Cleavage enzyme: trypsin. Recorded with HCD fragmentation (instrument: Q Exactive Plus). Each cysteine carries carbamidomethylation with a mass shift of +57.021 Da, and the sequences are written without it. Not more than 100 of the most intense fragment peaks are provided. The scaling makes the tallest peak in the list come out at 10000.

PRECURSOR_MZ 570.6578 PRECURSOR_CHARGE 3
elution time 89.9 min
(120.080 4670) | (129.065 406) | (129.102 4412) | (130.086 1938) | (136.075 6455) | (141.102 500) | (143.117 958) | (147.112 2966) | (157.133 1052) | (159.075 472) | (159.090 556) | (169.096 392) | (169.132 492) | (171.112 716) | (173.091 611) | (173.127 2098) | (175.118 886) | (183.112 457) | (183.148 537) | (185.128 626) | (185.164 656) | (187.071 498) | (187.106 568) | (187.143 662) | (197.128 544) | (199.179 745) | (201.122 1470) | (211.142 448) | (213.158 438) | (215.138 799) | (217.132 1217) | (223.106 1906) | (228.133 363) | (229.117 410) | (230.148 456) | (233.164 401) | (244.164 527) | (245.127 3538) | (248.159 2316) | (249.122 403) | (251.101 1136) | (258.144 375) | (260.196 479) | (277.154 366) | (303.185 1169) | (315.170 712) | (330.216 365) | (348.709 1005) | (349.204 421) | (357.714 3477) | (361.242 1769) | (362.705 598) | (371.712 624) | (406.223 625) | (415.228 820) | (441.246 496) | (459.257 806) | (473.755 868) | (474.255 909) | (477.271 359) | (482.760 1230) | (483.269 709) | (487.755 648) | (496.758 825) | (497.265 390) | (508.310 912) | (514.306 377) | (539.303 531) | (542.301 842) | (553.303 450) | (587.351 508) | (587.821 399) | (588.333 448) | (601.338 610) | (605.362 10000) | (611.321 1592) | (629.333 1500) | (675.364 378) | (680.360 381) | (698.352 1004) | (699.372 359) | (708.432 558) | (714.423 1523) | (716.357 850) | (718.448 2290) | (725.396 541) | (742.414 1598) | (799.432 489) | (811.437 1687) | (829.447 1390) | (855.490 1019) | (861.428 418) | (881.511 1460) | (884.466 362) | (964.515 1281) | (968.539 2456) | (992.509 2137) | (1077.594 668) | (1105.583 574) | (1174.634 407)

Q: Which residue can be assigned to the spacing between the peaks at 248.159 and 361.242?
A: The peaks are 113.083 apart, matching leucine or isoleucine (L/I) with residue mass 113.084.

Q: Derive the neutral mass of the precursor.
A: Multiplying (m/z − 1.00728) by 3 gives a neutral mass of 1708.952 Da.

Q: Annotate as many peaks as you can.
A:
147.112,y1 +K
248.159,y2 +T
361.242,y3 +I
508.310,y4 +F
605.362,y5 +P
303.185,y5++
718.448,y6 +L
881.511,y7 +Y
968.539,y8 +S
542.301,b5
629.333,b6 +S
315.170,b6++
742.414,b7 +L
371.712,b7++
829.447,b8 +S
415.228,b8++
992.509,b9 +Y
496.758,b9++
1105.583,b10 +L
553.303,b10++
675.364,b12++ +PF
129.102,y1-H2O
130.086,y1-NH3
230.148,y2-H2O
587.351,y5-H2O
588.333,y5-NH3
611.321,b6-H2O
725.396,b7-NH3
362.705,b7-H2O++
811.437,b8-H2O
406.223,b8-H2O++
487.755,b9-H2O++
514.306,a5
601.338,a6
714.423,a7
964.515,a9
1077.594,a10
129.065,internal-GA
159.075,internal-AS
173.127,internal-SL-CO
183.112,internal-SL-H2O
183.148,internal-LP-CO
187.071,internal-EG
187.143,internal-IT-CO
197.128,internal-IT-H2O
201.122,internal-SL
211.142,internal-LP
215.138,internal-IT
217.132,internal-PF-CO
223.106,internal-SY-CO
245.127,internal-PF
251.101,internal-SY
277.154,internal-YL
459.257,internal-PFIT
477.271,internal-LSYL
120.080,immonium F
136.075,immonium Y

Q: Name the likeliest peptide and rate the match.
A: KREGASLSYLPFITK
Reliability: near certain, 99%

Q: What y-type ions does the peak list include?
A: y1, y2, y3, y4, y5, y6, y7 and y8.

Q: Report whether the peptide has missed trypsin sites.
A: No cut occurred after K1 and R2, so the count is 2.

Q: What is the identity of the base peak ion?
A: m/z 605.362, ion y5, the last 5 residues (PFITK), charge 1+.